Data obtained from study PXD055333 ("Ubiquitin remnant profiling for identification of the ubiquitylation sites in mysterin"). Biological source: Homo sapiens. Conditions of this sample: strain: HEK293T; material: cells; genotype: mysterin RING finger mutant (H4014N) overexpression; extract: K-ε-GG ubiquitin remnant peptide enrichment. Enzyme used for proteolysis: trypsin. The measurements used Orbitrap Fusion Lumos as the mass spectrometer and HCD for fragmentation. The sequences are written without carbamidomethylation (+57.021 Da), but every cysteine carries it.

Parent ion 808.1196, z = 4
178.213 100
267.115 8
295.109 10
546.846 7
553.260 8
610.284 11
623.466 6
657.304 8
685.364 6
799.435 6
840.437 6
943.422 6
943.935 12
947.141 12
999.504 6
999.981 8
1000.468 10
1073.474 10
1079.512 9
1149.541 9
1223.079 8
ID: GSIHDFPGFDPNQDAEALYTAMK(gg)GFGSDK
Reliability: tentative
Peak identities: 553.26 [y5] | 610.28 [y6] | 657.30 [b6] | 1073.47 [b10]